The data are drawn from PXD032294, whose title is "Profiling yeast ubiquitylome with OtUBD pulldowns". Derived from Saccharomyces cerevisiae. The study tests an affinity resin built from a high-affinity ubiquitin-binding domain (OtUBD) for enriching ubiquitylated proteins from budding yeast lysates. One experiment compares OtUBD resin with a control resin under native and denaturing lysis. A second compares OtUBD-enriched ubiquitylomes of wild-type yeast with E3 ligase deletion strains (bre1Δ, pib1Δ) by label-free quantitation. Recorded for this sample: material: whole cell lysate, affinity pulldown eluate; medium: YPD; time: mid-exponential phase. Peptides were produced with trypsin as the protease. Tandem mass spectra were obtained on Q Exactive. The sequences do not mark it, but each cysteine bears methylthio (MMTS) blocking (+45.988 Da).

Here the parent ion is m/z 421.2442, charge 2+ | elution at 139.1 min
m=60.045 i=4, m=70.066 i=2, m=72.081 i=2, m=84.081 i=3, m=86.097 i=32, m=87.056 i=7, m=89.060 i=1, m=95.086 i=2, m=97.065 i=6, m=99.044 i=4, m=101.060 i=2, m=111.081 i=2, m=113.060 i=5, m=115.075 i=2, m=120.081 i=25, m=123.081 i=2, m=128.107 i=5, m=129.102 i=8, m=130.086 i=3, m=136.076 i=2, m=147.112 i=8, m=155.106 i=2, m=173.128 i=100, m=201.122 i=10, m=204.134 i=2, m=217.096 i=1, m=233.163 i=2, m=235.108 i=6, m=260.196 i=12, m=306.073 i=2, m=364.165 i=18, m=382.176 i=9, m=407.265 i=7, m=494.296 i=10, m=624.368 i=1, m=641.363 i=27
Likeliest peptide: SIFSFLK
Confidence: 0.99
Modified residues: none
Formula: C42H64N8O10
Calculated mass: 840.4745 Da
Mass error: -0.8 ppm
Matched intensity: 85%
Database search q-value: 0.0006
Neutral mass: 840.474 Da
Order not shown by the fragments: S1-I2
Peaks accounted for:
a1	60.05
imm K-NH3	84.08
imm L/I	86.10
imm F	120.08
y1-H2O	129.10
y1-NH3	130.09
y1	147.11
a2	173.13
b2	201.12
int(FS-H2O)	217.10
int(FS)	235.11
y2	260.20
int(FSF-H2O)	364.17
int(FSF)	382.18
y3	407.27
y4	494.30
y5	641.36